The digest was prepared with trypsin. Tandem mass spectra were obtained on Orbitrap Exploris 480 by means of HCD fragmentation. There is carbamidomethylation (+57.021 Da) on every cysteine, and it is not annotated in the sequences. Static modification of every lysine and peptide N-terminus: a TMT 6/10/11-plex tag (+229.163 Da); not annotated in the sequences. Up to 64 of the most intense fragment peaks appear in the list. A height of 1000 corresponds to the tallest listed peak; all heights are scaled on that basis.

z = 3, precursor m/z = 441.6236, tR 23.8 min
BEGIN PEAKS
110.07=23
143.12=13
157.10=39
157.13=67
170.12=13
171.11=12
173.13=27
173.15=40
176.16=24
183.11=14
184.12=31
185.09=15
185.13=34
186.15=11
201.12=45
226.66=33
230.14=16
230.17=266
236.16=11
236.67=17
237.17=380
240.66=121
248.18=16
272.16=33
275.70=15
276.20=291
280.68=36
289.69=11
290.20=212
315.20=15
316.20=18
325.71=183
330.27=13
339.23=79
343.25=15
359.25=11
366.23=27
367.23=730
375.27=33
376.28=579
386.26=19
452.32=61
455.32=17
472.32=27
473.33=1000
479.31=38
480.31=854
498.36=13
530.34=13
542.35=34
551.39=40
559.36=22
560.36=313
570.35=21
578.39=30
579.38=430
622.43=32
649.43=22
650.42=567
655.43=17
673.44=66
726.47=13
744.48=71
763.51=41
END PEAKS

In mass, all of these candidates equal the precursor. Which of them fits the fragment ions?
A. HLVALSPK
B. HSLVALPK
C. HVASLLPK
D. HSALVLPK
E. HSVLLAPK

A

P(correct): 99%
Assigned peaks: 110.07 immonium H, 143.12 internal VA-CO, 157.10 internal SP-CO, 157.13 internal AL-CO, 171.11 internal VA, 173.13 internal LS-CO, 183.11 internal LS-H2O, 184.12 b1(2+), 185.09 internal SP, 185.13 internal AL, 201.12 internal LS, 230.17 whole tag, 237.17 y2(2+), 240.66 b2(2+), 272.16 internal ALS, 280.68 y3(2+), 290.20 b3(2+), 325.71 b4(2+), 339.23 a1, 359.25 y1-NH3, 367.23 b1, 376.28 y1, 452.32 a2, 455.32 y2-H2O, 473.33 y2, 480.31 b2, 542.35 y3-H2O, 551.39 a3, 560.36 y3, 579.38 b3, 622.43 a4, 650.42 b4, 655.43 y4-H2O, 673.44 y4, 726.47 y5-H2O, 744.48 y5, 763.51 b5